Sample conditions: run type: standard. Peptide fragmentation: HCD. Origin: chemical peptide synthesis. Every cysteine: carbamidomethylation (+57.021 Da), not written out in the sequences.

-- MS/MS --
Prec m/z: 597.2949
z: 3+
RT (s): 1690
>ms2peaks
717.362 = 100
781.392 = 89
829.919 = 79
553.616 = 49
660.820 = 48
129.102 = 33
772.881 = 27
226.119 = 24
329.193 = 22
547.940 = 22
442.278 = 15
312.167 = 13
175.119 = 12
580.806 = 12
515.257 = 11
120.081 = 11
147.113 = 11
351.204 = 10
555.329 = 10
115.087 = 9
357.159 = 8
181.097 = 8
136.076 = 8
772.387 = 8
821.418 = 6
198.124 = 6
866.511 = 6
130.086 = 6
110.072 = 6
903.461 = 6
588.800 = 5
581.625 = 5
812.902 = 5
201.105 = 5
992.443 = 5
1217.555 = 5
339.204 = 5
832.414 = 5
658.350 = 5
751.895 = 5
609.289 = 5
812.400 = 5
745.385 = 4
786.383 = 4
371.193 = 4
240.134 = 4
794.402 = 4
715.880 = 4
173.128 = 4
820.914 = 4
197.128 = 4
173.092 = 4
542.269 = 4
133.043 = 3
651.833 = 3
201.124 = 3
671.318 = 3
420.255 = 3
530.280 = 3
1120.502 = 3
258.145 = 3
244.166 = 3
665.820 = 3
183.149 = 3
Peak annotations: [(133.043, "imm. C(cam)"), (175.119, "y1"), (198.124, "int PQ-CO"), (201.105, "a2"), (226.119, "int PQ"), (312.167, "y3-NH3"), (329.193, "y3"), (339.204, "int PQL"), (357.159, "b3"), (442.278, "y4"), (530.280, "y10++"), (553.616, "y15+++"), (580.806, "y11++"), (658.350, "y6"), (660.820, "y12++"), (717.362, "y13++"), (745.385, "y7"), (772.387, "y14-H2O++"), (772.881, "y14-NH3++"), (781.392, "y14++"), (820.914, "y15-H2O++"), (821.418, "y15-H2O++ M+1"), (829.919, "y15++"), (832.414, "y8"), (903.461, "y9")]
Top candidate: MPQLCTRASSSEIPGR - 0.99
PTMs: only the fixed ones
Molecular formula: C72H124N24O25S2
Calculated monoisotopic mass: 1788.8611 Da
Precursor mass error: +1.0 ppm
Explained intensity: 69%
Bond coverage: 13 of 15
Stretches of unproven order: S11-E12, P14-G15